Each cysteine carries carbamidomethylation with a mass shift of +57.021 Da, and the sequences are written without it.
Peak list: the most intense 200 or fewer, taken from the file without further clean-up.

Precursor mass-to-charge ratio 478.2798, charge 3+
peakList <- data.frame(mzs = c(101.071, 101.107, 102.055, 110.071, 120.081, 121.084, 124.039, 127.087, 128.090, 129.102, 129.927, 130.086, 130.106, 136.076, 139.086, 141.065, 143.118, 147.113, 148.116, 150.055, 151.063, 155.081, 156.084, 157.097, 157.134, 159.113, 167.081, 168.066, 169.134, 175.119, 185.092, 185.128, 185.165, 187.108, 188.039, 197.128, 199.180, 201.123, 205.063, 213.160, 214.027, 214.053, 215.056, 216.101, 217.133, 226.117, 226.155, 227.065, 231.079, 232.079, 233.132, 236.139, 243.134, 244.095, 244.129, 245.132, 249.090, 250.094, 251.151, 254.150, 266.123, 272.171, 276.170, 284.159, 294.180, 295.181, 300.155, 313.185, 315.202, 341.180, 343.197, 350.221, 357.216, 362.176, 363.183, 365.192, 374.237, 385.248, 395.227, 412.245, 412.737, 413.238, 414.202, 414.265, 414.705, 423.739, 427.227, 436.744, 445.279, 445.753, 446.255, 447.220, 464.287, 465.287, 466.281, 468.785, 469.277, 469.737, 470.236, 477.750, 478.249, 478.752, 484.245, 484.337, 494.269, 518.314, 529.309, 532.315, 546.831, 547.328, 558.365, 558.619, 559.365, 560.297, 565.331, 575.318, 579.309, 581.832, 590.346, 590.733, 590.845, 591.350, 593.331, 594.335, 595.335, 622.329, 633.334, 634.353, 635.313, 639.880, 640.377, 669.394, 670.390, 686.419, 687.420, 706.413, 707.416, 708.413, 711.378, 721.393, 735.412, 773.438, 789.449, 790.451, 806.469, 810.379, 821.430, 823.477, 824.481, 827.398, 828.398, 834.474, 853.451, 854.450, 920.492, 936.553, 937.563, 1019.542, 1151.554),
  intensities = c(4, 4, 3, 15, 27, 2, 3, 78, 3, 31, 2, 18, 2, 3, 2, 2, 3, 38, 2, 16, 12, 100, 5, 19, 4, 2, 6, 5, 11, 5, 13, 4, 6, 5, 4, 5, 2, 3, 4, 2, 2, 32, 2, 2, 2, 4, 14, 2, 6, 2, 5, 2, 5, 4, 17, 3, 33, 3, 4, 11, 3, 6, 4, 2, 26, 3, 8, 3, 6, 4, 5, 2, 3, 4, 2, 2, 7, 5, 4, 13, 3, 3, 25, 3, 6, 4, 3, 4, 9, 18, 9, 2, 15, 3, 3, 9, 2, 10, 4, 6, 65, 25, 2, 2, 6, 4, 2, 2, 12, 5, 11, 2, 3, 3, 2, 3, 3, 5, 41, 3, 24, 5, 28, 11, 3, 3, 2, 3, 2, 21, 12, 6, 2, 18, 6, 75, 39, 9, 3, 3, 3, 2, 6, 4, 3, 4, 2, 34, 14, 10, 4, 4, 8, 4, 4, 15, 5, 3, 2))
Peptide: GPVSGVIHQLAGGLK (near certain)
Modifications: none; Elemental formula: C64H109N19O18; Theoretical neutral mass: 1431.8198 Da; Explained intensity: 48%; Backbone bonds with an ion: 12 of 14
Peak identities: 101.071: immonium Q | 101.107: immonium K | 110.071: immonium H | 127.087: a2 | 128.090: a2 isotope | 129.102: y1-H2O | 130.086: y1-NH3 | 130.106: y1-H2O isotope | 147.113: y1 | 148.116: y1 isotope | 155.081: b2 | 156.084: b2 isotope | 157.097: int(GV) | 157.134: int(LA-CO) | 159.113: y3^2 | 169.134: int(PV-CO) | 185.128: int(LA) | 185.165: int(VI-CO) | 187.108: int(VS) | 197.128: int(PV) | 213.160: int(VI) | 226.117: int(VSG-H2O) | 226.155: a3 | 236.139: b3-H2O | 244.129: int(VSG) | 245.132: int(VSG) isotope | 251.151: int(IH) | 254.150: b3 | 266.123: int(HQ) | 284.159: int(PVS) | 313.185: a4 | 341.180: b4 | 343.197: int(VSGV) | 350.221: int(VIH) | 357.216: y4-NH3 | 374.237: y4 | 412.245: y8^2 | 445.279: y5 | 468.785: y9^2 | 518.314: y10^2 | 546.831: y11^2 | 547.328: y11^2 isotope | 558.365: y6 | 559.365: y6 isotope | 581.832: y12-NH3^2 | 590.346: y12^2 | 590.845: y12^2 isotope | 591.350: y12^2 2nd isotope | 639.880: y13^2 | 640.377: y13^2 isotope | 669.394: y7-NH3 | 686.419: y7 | 687.420: y7 isotope | 823.477: y8 | 824.481: y8 isotope | 936.553: y9 | 937.563: y9 isotope
Further peaks fit a co-eluting peptide: TM[Oxidation]IEGIFK (2+), giving 249.090: b2 | 294.180: y2 | 362.176: b3 | 464.287: y4 | 593.331: y5 | 706.413: y6 | 853.451: y7

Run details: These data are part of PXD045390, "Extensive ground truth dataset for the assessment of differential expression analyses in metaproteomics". The sample was digested using trypsin. Tandem mass spectra were obtained on Orbitrap Exploris 480 by means of HCD fragmentation.